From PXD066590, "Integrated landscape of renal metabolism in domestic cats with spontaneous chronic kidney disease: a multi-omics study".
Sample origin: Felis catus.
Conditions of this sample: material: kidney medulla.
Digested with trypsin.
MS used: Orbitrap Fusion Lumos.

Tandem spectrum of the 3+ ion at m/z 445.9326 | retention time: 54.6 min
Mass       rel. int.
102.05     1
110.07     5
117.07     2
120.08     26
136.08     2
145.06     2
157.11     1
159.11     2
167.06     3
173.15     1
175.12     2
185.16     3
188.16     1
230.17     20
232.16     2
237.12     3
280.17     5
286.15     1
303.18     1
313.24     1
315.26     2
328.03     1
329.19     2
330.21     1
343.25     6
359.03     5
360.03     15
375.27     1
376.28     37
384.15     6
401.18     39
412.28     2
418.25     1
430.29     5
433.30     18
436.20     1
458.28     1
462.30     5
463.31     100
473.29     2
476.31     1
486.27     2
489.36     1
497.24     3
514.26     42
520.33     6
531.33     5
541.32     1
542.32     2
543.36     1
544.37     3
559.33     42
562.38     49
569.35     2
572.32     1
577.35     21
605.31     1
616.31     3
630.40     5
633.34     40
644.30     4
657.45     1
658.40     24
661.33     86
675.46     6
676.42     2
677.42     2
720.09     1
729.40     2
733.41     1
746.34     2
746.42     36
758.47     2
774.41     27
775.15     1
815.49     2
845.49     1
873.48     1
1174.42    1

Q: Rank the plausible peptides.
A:
1. REDLFIVSK[TMT6plex] (secure, 99%)

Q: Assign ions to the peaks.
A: 102.05 (Imm-E), 120.08 (Imm-F), 230.17 (whole tag), 232.16 (y2++), 286.15 (b2), 376.28 (y1), 384.15 (b3-NH3), 401.18 (b3), 463.31 (y2), 486.27 (a4), 497.24 (b4-NH3), 514.26 (b4), 544.37 (y3-H2O), 562.38 (y3), 633.34 (a5), 644.30 (b5-NH3), 657.45 (y4-H2O), 661.33 (b5), 675.46 (y4), 746.42 (a6), 774.41 (b6), 845.49 (a7), 873.48 (b7)

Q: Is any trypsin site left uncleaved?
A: 1, namely after R1.

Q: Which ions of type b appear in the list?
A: b2, b3, b4, b5, b6 and b7.